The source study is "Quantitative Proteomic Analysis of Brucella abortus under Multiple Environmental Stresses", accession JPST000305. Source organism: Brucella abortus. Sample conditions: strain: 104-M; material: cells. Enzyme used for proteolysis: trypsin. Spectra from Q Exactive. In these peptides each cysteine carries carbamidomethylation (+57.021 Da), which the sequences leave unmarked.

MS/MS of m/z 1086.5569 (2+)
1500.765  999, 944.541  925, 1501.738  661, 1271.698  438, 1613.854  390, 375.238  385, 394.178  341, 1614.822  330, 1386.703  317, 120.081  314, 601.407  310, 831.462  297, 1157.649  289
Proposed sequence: YTFFLNDNGGVLDDLIVTR
How sure: near certain
Mods: none
Explained intensity: 83%
Backbone bonds with an ion: 9 of 18
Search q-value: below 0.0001
Identified fragments: immonium F at 120.081; y3 at 375.238; b3-H2O at 394.178; y5 at 601.407; y7 at 831.462; y8 at 944.541; y11 at 1157.649; y12 at 1271.698; y13 at 1386.703; y14 at 1500.765; y15 at 1613.854